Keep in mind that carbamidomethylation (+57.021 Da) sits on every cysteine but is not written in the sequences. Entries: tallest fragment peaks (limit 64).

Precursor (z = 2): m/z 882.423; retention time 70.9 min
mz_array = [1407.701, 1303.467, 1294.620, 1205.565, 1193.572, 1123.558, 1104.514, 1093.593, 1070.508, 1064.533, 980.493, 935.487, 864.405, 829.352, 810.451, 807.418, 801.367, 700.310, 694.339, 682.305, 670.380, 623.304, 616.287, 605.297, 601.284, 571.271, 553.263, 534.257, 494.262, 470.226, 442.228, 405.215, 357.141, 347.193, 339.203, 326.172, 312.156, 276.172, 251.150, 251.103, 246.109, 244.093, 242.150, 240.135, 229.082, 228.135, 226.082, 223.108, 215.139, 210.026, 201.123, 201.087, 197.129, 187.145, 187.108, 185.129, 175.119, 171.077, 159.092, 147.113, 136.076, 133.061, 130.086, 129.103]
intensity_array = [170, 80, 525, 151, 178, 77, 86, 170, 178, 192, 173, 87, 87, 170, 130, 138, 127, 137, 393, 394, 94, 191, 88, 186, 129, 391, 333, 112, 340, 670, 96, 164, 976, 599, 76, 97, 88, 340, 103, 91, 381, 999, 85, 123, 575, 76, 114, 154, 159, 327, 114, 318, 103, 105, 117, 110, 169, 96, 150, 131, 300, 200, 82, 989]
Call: (ac)-ADQLTEEQIAEFKEA
Estimated probability: 99%
Mods: acetylation on the N-terminus
Chemical formula: C76H118N18O30
Share of listed intensity explained: 65%
Bond coverage: 11 of 14
Precursor neutral mass: 1762.831 Da
Order taken from the database: A1-D2, K13-A15
Annotated peaks:
- y3, 347.193
- y4, 494.262
- y5, 623.304
- y6, 694.339
- y7, 807.418
- y8, 935.487
- y9, 1064.533
- y10, 1193.572
- y11, 1294.620
- y12, 1407.701
- b2, 229.082
- b3, 357.141
- b4, 470.226
- b5, 571.271
- b6, 700.310
- b7, 829.352
- b9, 1070.508
- y5-H2O, 605.297
- b5-H2O, 553.263
- b6-H2O, 682.305
- a2, 201.087
- a4, 442.228
- a7, 801.367
- internal-IA, 185.129
- internal-LT-CO, 187.145
- internal-LT-H2O, 197.129
- internal-LT, 215.139
- internal-QL, 242.150
- internal-DQ, 244.093
- internal-FK, 276.172
- internal-EFK, 405.215
- internal-EFKE, 534.257

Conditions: Species: Homo sapiens. Sample conditions: material: lung tissue; clinical group: lung adenocarcinoma tumor; method: nanoLC-MS/MS, Q Exactive Plus, data-dependent, label-free. Fragment ions were generated by HCD.